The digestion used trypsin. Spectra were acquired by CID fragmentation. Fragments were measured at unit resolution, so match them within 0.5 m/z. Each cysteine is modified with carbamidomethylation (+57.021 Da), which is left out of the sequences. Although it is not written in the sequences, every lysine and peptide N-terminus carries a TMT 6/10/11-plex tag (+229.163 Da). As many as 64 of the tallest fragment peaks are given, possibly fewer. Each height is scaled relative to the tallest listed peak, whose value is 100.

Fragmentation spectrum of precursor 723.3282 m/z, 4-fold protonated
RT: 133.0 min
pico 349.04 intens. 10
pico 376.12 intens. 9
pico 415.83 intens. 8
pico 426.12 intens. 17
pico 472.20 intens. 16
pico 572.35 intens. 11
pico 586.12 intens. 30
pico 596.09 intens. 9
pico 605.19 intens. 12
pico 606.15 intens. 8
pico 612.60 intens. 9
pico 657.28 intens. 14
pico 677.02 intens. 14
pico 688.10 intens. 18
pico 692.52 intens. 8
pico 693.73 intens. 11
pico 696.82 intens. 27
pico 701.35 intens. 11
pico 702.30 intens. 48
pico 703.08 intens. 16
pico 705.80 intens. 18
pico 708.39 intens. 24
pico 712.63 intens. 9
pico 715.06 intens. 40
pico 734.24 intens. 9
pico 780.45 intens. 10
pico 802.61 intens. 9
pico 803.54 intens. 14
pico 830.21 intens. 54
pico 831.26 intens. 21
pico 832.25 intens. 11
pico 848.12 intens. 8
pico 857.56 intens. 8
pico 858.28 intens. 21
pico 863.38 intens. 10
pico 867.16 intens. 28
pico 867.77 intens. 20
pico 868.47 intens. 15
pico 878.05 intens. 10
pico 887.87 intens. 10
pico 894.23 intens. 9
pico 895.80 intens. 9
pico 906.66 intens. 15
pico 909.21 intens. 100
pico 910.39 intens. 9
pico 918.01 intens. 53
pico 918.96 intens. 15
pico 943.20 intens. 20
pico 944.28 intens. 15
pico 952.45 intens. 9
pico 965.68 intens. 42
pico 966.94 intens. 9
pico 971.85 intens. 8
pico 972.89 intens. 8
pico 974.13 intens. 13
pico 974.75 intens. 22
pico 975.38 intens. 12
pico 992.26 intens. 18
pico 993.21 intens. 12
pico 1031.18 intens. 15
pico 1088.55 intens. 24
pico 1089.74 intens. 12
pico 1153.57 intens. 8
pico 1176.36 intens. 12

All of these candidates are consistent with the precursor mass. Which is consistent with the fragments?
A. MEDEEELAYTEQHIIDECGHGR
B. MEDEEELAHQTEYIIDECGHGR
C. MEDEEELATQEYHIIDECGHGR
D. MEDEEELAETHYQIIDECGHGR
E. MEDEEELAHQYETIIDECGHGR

Candidate E.

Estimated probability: 99%
Peaks accounted for: 426.12 y(4) | 472.20 y(8)^2 or b(2)-18 | 586.12 y(5) | 605.19 b(3) | 657.28 b(9)^2 | 715.06 y(6) | 734.24 b(4) | 830.21 y(7) | 831.26 y(7) iso1 | 858.28 y(14)^2 or b(12)-18^2 | 867.77 b(12)^2 | 909.21 b(13)-18^2 or b(13)-17^2 | 918.01 b(13)^2 | 943.20 y(8) | 944.28 y(8) iso1 | 992.26 b(6) | 993.21 b(6) iso1 | 1088.55 b(16)^2 | 1176.36 b(8)